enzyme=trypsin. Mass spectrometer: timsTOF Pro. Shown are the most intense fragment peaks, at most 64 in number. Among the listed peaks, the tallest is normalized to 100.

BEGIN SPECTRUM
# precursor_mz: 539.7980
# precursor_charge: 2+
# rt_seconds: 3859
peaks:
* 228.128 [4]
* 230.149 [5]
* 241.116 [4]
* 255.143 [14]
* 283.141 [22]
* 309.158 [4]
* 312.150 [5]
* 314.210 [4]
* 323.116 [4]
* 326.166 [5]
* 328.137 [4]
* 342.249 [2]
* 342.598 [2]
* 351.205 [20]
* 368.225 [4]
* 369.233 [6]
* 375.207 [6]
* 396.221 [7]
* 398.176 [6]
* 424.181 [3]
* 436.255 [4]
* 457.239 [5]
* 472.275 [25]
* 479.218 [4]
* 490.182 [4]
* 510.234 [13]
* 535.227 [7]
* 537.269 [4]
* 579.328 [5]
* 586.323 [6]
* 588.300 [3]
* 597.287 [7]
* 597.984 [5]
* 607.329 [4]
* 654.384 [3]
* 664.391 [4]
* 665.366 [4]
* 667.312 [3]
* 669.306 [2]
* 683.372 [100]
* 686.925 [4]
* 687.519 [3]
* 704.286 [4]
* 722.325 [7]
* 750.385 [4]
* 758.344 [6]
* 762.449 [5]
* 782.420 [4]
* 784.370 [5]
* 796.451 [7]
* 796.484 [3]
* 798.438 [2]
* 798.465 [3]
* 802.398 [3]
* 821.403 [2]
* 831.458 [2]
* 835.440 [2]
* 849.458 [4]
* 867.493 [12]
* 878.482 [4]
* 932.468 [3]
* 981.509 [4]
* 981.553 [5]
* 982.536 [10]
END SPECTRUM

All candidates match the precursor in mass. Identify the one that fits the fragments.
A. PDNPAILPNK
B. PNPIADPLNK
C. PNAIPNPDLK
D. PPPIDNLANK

Best fit: C
Matched b and y fragment ions: 3 for A, 5 for B, 10 for C and 2 for D.

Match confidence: confident
Matched peaks:
683.372,y6+
472.275,y4+
283.141,b3+
255.143,a3+
867.493,y8+
396.221,b4+
796.451,y7+
586.323,y5+
981.553,y9+
579.328,a6+
537.269,internal-PNPDL
309.158,internal-PNP
607.329,b6+
665.366,y6-H2O+
424.181,internal-PNPD
932.468,b9+